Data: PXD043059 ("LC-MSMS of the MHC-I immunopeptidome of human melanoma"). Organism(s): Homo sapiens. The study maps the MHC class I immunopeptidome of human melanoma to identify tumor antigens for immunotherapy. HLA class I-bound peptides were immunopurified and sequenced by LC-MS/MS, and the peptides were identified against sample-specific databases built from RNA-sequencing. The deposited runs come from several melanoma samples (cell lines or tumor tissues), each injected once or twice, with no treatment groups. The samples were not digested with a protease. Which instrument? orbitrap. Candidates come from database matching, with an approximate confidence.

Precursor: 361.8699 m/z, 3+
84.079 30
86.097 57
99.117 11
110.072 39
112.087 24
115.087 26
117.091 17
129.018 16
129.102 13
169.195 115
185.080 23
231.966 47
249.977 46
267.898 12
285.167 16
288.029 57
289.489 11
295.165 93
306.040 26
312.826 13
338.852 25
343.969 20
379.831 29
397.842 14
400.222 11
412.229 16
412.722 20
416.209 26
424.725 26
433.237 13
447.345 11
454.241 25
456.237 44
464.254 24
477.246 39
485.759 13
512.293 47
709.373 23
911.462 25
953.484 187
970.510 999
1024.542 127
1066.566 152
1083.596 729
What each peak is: y4 512.293 | y6++ +MR 400.222 | y7++ +Q 464.254 | b2 +RQ 285.167 | b3 +M 416.209 | b5 +RH 709.373 | b6++ +R 433.237 | b6-NH3++ 424.725 | precursor 1083.596 | L/I immonium 86.097 | H immonium 110.072 | R-NH3 immonium 112.087
Proposed peptide: RQMRHRSL (very likely)
Modifications: none | Molecular formula: C43H78N20O11S | Monoisotopic mass: 1082.5880 Da | Precursor mass error: -0.1 ppm | Share of listed intensity explained: 31% | Backbone bonds with an ion: 6 of 7 | Organism: Homo sapiens | Observed mass: 1082.588 Da